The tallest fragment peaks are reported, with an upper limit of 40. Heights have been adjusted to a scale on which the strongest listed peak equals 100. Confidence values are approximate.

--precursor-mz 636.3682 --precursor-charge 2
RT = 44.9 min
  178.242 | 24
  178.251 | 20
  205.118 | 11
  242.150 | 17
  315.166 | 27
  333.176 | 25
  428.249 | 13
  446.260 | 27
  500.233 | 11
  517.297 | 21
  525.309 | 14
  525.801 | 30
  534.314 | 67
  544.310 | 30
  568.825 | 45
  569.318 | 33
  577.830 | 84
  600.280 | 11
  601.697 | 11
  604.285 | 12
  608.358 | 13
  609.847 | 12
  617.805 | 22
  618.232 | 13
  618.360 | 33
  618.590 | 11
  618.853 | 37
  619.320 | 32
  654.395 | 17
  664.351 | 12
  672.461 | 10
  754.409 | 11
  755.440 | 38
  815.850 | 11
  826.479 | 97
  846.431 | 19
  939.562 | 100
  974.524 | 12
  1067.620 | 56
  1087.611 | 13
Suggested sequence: ALLKNNTALQSV
Match confidence: 99%
Also possible: none
Modified residues: none
Monoisotopic mass: 1270.7245 Da
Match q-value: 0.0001
From protein: Rho guanine nucleotide exchange factor 2 (ARHGEF2, Q92974)
Protein positions: 97-108
Species: Homo sapiens
Residues whose order the peaks leave open: A1-L2
Matched peaks:
  178.242 | 24 "?"
  178.251 | 20 "?"
  205.118 | 11 "y2"
  242.150 | 17 "internal LQ"
  315.166 | 27 "y3-H2O"
  333.176 | 25 "y3"
  428.249 | 13 "y4-H2O"
  446.260 | 27 "y4"
  500.233 | 11 "?"
  517.297 | 21 "y5"
  525.309 | 14 "b10-H2O 2+"
  525.801 | 30 "b10-NH3 2+"
  534.314 | 67 "b10 2+"
  544.310 | 30 "y10 2+"
  568.825 | 45 "b11-H2O 2+"
  569.318 | 33 "b11-NH3 2+"
  577.830 | 84 "b11 2+"
  600.280 | 11 "?"
  601.697 | 11 "?"
  604.285 | 12 "?"
  608.358 | 13 "?"
  609.847 | 12 "?"
  617.805 | 22 "?"
  618.232 | 13 "?"
  618.360 | 33 "?"
  618.590 | 11 "?"
  618.853 | 37 "?"
  619.320 | 32 "?"
  654.395 | 17 "b6"
  664.351 | 12 "?"
  672.461 | 10 "?"
  754.409 | 11 "?"
  755.440 | 38 "b7"
  815.850 | 11 "?"
  826.479 | 97 "b8"
  846.431 | 19 "y8"
  939.562 | 100 "b9"
  974.524 | 12 "y9"
  1067.620 | 56 "b10"
  1087.611 | 13 "y10"

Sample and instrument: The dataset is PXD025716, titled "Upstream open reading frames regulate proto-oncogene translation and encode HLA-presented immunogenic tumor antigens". The specimen is from Homo sapiens. Conditions of this sample: material: CD34-enriched hematopoietic progenitor cells from mobilized blood; clinical group: benign (no hematological malignancy); extract: HLA class I peptides (W6/32 immunoaffinity); method: nano-LC-MS/MS, Orbitrap Fusion Lumos, CID, positive. Prep note: protease digestion skipped. Frag. method: CID.